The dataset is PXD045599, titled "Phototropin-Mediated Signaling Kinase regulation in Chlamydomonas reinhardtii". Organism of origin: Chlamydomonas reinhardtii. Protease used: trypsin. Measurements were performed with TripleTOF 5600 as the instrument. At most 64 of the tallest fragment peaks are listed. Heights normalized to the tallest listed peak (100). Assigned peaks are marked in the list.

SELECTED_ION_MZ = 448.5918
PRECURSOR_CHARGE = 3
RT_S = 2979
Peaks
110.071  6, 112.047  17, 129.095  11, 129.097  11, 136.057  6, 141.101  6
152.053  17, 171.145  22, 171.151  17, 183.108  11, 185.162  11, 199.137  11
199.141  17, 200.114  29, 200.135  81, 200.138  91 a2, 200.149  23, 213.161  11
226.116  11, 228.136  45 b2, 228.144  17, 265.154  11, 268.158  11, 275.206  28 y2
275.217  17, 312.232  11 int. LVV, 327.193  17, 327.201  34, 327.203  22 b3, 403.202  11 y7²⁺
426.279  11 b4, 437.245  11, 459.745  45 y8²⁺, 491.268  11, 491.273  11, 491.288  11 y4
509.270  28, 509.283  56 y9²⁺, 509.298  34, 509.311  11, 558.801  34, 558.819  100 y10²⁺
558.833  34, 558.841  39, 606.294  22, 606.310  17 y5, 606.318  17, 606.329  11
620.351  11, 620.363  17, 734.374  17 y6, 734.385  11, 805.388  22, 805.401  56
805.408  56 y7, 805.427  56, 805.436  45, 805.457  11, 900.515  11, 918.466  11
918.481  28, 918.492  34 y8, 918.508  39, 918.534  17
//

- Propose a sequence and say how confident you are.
  NLVVIAQDTDKK
Confidence: 99%
Alternative assignments: none close